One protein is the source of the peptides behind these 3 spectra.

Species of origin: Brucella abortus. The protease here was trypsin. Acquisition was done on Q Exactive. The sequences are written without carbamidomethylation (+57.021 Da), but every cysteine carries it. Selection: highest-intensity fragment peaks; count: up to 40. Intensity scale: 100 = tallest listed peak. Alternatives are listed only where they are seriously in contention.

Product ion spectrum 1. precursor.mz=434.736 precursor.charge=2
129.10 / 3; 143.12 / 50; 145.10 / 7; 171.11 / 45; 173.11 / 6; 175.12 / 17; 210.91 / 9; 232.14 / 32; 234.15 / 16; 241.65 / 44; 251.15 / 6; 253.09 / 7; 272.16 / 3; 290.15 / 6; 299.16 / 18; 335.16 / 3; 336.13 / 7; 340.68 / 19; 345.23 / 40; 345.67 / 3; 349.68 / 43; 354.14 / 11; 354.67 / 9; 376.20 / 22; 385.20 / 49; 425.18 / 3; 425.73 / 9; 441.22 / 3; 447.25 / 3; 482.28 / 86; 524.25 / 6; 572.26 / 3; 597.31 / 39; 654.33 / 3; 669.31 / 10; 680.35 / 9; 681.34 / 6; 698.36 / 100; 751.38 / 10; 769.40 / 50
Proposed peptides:
1. VATDHLGR (confidence 99%)
Interpreted peaks: 143.12 [a2] | 171.11 [b2] | 175.12 [y1] | 232.14 [y2] | 241.65 [y4^2] | 251.15 [int. HL] | 253.09 [int. DH] | 272.16 [b3] | 290.15 [y5-H2O^2] | 299.16 [y5^2] | 336.13 [int. TDH-H2O] | 340.68 [y6-H2O^2] | 345.23 [y3] | 349.68 [y6^2] | 354.14 [int. TDH] | 376.20 [y7-H2O^2] | 385.20 [y7^2] | 425.18 [int. ATDH] | 425.73 [precursor-H2O^2] | 482.28 [y4] | 524.25 [b5] | 597.31 [y5] | 680.35 [y6-H2O] | 681.34 [y6-NH3] | 698.36 [y6] | 751.38 [y7-H2O] | 769.40 [y7]

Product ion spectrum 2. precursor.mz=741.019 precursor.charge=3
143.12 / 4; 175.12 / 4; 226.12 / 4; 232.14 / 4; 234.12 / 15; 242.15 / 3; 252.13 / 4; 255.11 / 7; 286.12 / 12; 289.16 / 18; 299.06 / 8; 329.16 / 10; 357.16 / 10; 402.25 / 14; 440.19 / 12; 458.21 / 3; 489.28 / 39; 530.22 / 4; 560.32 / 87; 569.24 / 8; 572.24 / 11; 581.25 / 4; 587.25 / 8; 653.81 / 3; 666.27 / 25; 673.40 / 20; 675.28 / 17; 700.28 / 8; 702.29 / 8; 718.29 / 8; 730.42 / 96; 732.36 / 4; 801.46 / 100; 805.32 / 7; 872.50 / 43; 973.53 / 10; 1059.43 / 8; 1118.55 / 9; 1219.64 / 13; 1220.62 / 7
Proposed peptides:
1. MGPATEMSGGSAGNTAAGIASLGGR (confidence 99%)
Interpreted peaks: 175.12 [y1] | 226.12 [int. GPA] | 232.14 [y2] | 242.15 [int. AGI] | 286.12 [b3] | 289.16 [y3] | 329.16 [a4] | 357.16 [b4] | 402.25 [y4] | 440.19 [b5-H2O] | 458.21 [b5] | 489.28 [y5] | 560.32 [y6] | 569.24 [b6-H2O] | 587.25 [b6] | 673.40 [y7] | 700.28 [b7-H2O] | 718.29 [b7] | 730.42 [y8] | 801.46 [y9] | 805.32 [b8] | 872.50 [y10] | 973.53 [y11] | 1059.43 [b12-H2O]

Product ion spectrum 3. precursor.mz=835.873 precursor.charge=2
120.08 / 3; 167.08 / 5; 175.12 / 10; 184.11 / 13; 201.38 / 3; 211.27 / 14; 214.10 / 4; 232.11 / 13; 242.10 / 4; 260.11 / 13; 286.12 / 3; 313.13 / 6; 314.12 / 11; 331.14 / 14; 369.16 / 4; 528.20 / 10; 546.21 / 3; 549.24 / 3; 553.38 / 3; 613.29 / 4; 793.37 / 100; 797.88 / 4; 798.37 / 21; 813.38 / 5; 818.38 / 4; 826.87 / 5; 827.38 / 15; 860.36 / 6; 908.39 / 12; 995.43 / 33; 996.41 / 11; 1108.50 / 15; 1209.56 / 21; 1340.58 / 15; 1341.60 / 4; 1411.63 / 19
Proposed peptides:
1. QMAMTLSDPFCVDR (confidence 99%)
Interpreted peaks: 120.08 [immonium F] | 175.12 [y1] | 232.11 [a2] | 242.10 [b2-H2O] | 260.11 [b2] | 313.13 [b3-H2O] | 314.12 [b3-NH3] | 331.14 [b3] | 546.21 [b5-NH3] | 549.24 [y4] | 793.37 [y6] | 826.87 [precursor-H2O^2] | 860.36 [b8-H2O] | 908.39 [y7] | 995.43 [y8] | 1108.50 [y9] | 1209.56 [y10] | 1340.58 [y11] | 1411.63 [y12]

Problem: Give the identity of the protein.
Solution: Carbohydrate kinase, PfkB family (BruAb1_0165, Q57FK7).

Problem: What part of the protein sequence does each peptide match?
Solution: MGPATEMSGGSAGNTAAGIASLGGR (50-74), VATDHLGR (81-88), QMAMTLSDPFCVDR (182-195).

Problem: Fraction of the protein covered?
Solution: A total of 47 of 330 residues (14%).